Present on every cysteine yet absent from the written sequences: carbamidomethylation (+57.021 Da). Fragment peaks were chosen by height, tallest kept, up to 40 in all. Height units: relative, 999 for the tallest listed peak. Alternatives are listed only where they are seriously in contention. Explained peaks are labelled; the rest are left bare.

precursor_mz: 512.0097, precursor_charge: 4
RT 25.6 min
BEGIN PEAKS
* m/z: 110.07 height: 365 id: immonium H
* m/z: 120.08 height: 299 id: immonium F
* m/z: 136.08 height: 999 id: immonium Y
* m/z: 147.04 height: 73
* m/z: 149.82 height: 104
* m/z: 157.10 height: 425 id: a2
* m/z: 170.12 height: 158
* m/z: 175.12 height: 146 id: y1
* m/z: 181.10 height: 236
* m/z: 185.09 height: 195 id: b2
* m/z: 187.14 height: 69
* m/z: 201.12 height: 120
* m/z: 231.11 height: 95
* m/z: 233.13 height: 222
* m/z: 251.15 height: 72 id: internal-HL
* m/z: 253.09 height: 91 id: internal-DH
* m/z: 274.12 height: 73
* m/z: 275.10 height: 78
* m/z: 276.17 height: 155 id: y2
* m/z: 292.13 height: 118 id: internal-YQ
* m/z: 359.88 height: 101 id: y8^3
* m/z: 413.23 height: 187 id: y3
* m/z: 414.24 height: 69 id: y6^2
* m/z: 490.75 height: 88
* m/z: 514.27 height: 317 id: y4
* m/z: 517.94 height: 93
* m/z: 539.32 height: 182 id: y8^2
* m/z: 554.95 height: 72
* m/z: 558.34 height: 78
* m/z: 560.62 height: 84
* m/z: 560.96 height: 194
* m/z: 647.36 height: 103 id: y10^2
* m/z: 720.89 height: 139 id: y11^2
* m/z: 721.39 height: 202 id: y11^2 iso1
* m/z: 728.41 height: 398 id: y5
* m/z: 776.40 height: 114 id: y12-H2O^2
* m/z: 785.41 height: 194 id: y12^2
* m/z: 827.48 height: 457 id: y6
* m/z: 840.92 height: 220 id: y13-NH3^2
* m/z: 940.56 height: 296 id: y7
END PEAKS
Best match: SPYQEFTDHLVK[hydroxyisobutyryl]THTR, probability 90%
Modified residues: hydroxyisobutyrylation on K12 | Theoretical neutral mass: 2044.0014 Da | Error: +4.0 ppm | Matched intensity: 76% | Protein's organism: Mus musculus

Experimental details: Taxon: Mus musculus. The proteins were cleaved with trypsin. Setup: Q Exactive Plus, HCD.